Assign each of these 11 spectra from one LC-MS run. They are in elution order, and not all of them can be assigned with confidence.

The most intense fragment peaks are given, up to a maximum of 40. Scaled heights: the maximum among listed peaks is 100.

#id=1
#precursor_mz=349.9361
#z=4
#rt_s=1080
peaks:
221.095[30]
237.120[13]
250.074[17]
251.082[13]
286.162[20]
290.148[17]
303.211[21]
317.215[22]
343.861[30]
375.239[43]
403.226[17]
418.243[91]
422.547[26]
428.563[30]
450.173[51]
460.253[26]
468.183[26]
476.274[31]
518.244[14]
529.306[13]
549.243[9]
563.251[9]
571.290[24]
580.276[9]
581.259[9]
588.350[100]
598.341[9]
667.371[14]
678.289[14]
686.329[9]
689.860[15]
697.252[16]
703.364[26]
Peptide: IEHSNLDGLDRK - 0.90
Modified residues: none; Error: +3.3 ppm; Intensity explained: 38%; Measured neutral mass: 1395.715 Da; Residues the ladder does not order: I1-N5, G8-L9, R11-K12
Fragment matches: y2 at 303.211, y3 at 418.243, y5 at 588.350, y6 at 703.364, b5 at 581.259, y5-NH3++ at 286.162, y6-NH3 at 686.329, b5-H2O at 563.251, int EHSN at 468.183

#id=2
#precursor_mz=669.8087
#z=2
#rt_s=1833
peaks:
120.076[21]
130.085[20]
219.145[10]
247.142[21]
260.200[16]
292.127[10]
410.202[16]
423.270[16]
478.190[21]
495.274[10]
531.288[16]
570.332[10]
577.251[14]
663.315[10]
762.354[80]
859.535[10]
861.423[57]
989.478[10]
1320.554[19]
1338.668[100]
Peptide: ADYQVAC(cam)GGELR - 0.90
Modified residues: carbamidomethylation on C7; Error: -0.4 ppm; Intensity explained: 43%; Measured neutral mass: 1337.603 Da; Residues the ladder does not order: A1-Y3, A6-C7, G8-R12
Fragment matches: y5 at 531.288, y7 at 762.354, y8 at 861.423, y9 at 989.478, b4 at 478.190, b5 at 577.251, int YQ at 292.127

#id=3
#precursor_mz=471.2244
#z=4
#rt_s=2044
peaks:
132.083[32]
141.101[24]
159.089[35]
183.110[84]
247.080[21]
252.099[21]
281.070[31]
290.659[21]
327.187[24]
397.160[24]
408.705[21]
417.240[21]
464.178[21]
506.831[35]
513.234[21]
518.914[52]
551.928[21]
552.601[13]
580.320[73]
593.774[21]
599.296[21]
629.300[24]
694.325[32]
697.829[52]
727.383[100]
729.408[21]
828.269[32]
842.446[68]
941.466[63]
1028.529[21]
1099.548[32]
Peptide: EVVC(cam)HASAWDFYNRK - 0.90
Modified residues: carbamidomethylation on C4; Error: +3.0 ppm; Intensity explained: 37%; Measured neutral mass: 1880.868 Da; Residues the ladder does not order: E1-V2, V3-C4, A8-D10, Y12-K15
Fragment matches: y4 at 580.320, y4++ at 290.659, y5 at 727.383, y8 at 1099.548, y9++ at 593.774, y10++ at 629.300, y11++ at 697.829, y13+++ at 551.928, int VC(cam)H at 397.160, imm. W at 159.089

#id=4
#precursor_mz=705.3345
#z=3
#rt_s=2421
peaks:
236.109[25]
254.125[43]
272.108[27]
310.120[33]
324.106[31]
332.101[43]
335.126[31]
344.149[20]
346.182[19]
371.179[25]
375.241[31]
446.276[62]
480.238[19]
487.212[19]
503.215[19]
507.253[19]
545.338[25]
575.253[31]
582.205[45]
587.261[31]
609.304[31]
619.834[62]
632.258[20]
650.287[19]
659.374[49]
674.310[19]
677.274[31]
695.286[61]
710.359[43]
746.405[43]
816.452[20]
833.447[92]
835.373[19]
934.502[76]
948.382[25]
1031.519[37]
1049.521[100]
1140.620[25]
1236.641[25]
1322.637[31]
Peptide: YC(cam)GNSIPSSVDTSSNVASIR - 0.99
Modified residues: carbamidomethylation on C2; Error: +3.3 ppm; Intensity explained: 60%; Measured neutral mass: 2112.982 Da; Residues the ladder does not order: Y1-C2, G3-S5, S8-V10, S18-R20
Fragment matches: y3 at 375.241, y4 at 446.276, y5 at 545.338, y6 at 659.374, y7 at 746.405, y8 at 833.447, y9 at 934.502, y10 at 1049.521, y13 at 1322.637, y14++ at 710.359, b2 at 324.106, b5 at 582.205, b6 at 695.286, y10-H2O at 1031.519, y12-H2O++ at 609.304, b6-H2O at 677.274, b9-H2O at 948.382, int C(cam)GN at 332.101

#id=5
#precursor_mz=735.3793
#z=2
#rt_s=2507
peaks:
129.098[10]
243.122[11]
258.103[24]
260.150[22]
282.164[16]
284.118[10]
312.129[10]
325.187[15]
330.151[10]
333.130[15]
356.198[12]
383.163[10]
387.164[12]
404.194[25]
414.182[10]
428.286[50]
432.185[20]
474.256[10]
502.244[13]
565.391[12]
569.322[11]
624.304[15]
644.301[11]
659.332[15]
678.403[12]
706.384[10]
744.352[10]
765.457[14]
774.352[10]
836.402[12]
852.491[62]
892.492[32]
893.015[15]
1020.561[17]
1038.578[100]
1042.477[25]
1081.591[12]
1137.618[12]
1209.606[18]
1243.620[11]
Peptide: GSMGVWSSIHPALK - 0.90
Modified residues: none; Error: -3.8 ppm; Intensity explained: 45%; Measured neutral mass: 1468.744 Da; Residues the ladder does not order: G1-G4, S8-H10, P11-K14
Fragment matches: y4 at 428.286, y7 at 765.457, y8 at 852.491, y9 at 1038.578, y10++ at 569.322, b5 at 432.185, b10 at 1042.477, y9-H2O at 1020.561, b5-H2O at 414.182, a5 at 404.194

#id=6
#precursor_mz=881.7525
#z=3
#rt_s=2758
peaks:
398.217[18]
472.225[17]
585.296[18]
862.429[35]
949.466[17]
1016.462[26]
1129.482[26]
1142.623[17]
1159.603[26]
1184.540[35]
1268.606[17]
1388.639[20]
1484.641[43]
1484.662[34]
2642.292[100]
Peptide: KLDDYLNSPLPEEIDTNTHGDEK - 0.60
Measured neutral mass: 2642.236 Da
Fragment matches: y13 at 1484.641, b7 at 862.429, b8 at 949.466, b10 at 1159.603, b21++ at 1184.540

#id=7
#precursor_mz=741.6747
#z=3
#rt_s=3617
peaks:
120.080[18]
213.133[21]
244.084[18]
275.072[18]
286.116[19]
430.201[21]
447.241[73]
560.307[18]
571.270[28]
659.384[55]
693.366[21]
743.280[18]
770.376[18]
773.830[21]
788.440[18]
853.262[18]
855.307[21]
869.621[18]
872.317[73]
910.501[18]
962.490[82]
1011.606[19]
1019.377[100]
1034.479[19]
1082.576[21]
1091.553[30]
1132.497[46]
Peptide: DPQNC(cam)QEFLESSEVINWK - 0.90
Modified residues: carbamidomethylation on C5; Error: +3.3 ppm; Intensity explained: 60%; Measured neutral mass: 2222.002 Da; Residues the ladder does not order: D1-Q6, V14-I15, N16-K18
Fragment matches: y3 at 447.241, y5 at 659.384, y6 at 788.440, y8 at 962.490, y9 at 1091.553, b6 at 743.280, b7 at 872.317, b8 at 1019.377, y3-NH3 at 430.201, b7-NH3 at 855.307, imm. F at 120.080

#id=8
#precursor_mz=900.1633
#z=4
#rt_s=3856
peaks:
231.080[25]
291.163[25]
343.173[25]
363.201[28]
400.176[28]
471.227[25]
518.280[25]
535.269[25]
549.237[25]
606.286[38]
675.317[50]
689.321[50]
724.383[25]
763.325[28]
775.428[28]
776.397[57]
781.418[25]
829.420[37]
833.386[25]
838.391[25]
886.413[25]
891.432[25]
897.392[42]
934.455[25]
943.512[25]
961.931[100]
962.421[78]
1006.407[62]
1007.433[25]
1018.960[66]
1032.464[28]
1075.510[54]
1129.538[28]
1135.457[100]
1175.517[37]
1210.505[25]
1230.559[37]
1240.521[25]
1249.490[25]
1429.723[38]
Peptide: KADYQAVDDEIEANIEEIDANEEDIDDGFRR - 0.60
Measured neutral mass: 3596.624 Da
Fragment matches: y15++ at 897.392, y16++ at 961.931, y20++ at 1175.517, b5 at 606.286, b7 at 776.397, b8 at 891.432, b12++ at 689.321, b15++ at 838.391, y4-NH3 at 518.280, b11-H2O at 1230.559

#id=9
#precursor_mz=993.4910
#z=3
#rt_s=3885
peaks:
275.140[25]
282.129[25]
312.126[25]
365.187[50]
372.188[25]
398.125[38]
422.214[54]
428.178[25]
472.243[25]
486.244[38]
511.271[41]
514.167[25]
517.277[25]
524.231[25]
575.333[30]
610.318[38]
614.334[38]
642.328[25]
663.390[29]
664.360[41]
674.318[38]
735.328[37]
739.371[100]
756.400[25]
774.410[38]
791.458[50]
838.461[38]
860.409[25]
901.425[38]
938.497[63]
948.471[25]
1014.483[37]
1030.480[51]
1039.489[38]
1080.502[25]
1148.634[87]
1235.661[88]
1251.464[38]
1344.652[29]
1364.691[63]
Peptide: QYPPSTQVEVQNDGAESPIFQQLFQK - 0.90
Modified residues: none; Error: +1.8 ppm; Intensity explained: 38%; Measured neutral mass: 2977.451 Da; Residues the ladder does not order: Q1-P4, S5-T6, Q7-V8, V10-A15, P18-I19, F20-Q21, Q22-K26
Fragment matches: y5 at 663.390, y7 at 938.497, y9 at 1148.634, y10 at 1235.661, y11 at 1364.691, y18++ at 1039.489, b4 at 486.244, b6 at 674.318, b8 at 901.425, b9 at 1030.480, y6-NH3 at 774.410, int PPSTQV at 610.318

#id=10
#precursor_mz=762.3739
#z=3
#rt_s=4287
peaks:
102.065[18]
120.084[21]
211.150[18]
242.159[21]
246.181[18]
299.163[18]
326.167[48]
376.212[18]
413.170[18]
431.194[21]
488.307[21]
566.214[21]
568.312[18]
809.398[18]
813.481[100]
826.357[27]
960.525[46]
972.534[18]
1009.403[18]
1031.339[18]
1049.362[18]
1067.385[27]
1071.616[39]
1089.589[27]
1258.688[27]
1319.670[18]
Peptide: EAFTDSDNFGIQFPLDLEVK - 0.90
Modified residues: none; Error: +4.3 ppm; Intensity explained: 43%; Measured neutral mass: 2284.100 Da; Residues the ladder does not order: E1-F9, G10-Q12, P14-D16, L17-E18, V19-K20
Fragment matches: y2 at 246.181, y4 at 488.307, y7 at 813.481, y8 at 960.525, y11 at 1258.688, y14-NH3++ at 809.398, b4-H2O at 431.194, b9-H2O at 1009.403, b10-NH3 at 1067.385

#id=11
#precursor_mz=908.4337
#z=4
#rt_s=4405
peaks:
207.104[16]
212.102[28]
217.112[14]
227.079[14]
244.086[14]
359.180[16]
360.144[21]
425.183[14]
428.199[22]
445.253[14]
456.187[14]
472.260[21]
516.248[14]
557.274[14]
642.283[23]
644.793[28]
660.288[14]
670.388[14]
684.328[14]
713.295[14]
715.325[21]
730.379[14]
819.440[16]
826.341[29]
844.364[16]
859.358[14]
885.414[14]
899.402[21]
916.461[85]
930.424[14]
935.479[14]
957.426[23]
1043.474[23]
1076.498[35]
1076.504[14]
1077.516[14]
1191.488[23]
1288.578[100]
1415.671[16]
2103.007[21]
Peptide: AQC(cam)LAWEALEDQLPNFLTELPDC(cam)PC(cam)TLAQAR - 0.60
Measured neutral mass: 3629.706 Da
Fragment matches: y4 at 445.253, y8 at 916.461, y9 at 1076.498, y11 at 1288.578, y11++ at 644.793, y18 at 2103.007, b8 at 930.424, b4-NH3 at 456.187, int PN at 212.102

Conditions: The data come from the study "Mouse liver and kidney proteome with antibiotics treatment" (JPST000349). Source species: Mus musculus. The sample: material: kidney. The proteins had been digested by trypsin. Acquisition instrument: TripleTOF 5600.